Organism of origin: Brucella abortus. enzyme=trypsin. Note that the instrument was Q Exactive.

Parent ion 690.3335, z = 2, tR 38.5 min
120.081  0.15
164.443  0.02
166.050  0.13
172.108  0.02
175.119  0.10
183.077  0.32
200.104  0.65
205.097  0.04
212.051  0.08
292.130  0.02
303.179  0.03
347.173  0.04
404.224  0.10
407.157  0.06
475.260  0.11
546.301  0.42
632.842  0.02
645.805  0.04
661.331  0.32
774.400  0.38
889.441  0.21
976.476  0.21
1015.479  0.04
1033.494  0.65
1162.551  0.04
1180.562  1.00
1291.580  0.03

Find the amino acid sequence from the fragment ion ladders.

Given a precursor m/z of 690.3335 and a charge of 2+, the neutral mass equals 1378.652 Da.

Starting from water plus a proton (19.018), the y series reads from the C-terminus:
y1 175.119: +156.101 = R
y2 303.179: +128.060 = Q
y3 404.224: +101.045 = T
y4 475.260: +71.036 = A
y5 546.301: +71.041 = A
y6 661.331: +115.030 = D
y8 889.441: +228.110 = a gap consistent with D + L/I, or E + V, or M + P
y9 976.476: +87.035 = S
y10 1033.494: +57.018 = G
y11 1180.562: +147.068 = F
What remains between the final y ion and the whole peptide (MH+)? 199.10 = a gap consistent with A + Q

b series | from N-terminus | start H+ (1.007):
b2 200.104: +199.097 = a gap consistent with A + Q
b3 347.173: +147.069 = F

Reading, N- to C-terminus: <gap 199.097>FGS<gap 228.110>DAATQR (unresolved stretches are given as masses).

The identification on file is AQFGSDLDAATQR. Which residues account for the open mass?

AQ weighs 199.096, for the gap of 199.097.
DL weighs 228.111, for the gap of 228.110.
Total: 1378.648 Da calculated, 1378.652 Da from the precursor.

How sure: 99%
Explained peaks:
1180.562 → y11
200.104 → b2
1033.494 → y10
546.301 → y5
661.331 → y6
183.077 → b2-17
976.476 → y9
889.441 → y8
120.081 → immonium F
475.260 → y4
175.119 → y1
404.224 → y3
407.157 → internal FGSD
1015.479 → y10-18
347.173 → b3
645.805 → y12-18^2+
205.097 → internal FG
1162.551 → y11-18
303.179 → y2
172.108 → a2
292.130 → internal FGS